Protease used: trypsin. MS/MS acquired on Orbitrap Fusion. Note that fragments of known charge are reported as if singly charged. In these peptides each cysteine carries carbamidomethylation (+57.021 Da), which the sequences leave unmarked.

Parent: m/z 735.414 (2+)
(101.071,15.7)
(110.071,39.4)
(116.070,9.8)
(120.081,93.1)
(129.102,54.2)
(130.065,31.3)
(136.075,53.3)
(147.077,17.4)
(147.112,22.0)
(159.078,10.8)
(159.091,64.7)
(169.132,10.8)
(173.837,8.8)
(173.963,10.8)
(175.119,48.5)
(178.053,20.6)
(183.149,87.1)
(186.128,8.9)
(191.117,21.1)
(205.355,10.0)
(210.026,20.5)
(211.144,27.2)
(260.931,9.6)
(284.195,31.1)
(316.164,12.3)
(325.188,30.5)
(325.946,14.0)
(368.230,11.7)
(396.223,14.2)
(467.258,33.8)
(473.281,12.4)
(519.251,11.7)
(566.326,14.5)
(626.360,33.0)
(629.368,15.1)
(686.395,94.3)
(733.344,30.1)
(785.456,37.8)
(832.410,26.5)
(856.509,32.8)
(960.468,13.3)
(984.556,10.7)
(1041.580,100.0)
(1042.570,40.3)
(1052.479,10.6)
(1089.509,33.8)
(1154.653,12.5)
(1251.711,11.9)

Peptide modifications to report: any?
No modifications to list.

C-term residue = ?
That is arginine (R).

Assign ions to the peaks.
{"175.119": "y(1)+ +R", "473.281": "y(5)+", "629.368": "y(7)+ +GV", "686.395": "y(8)+ +G", "785.456": "y(9)+ +V", "856.509": "y(10)+ +A", "984.556": "y(12)+ +GA", "1041.580": "y(13)+ +G", "1154.653": "y(14)+ +L", "1251.711": "y(15)+ +P", "626.360": "y(15)++", "316.164": "b(3)+ +FAP", "191.117": "a(2)+", "325.188": "int PLGG", "396.223": "int PLGGA", "467.258": "int PLGGAA", "120.081": "imm. F"}

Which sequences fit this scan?
* FAPLGGAAVGGVGAAVR, probability 99%

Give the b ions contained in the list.
b3.

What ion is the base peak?
The signal at m/z 1041.580 is annotated y(13)+: the last 13 residues (GGAAVGGVGAAVR), charge 1+.

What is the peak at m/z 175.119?
The ion y(1)+ gives the peak at m/z 175.119; it corresponds to the last residue (R), charge 1+.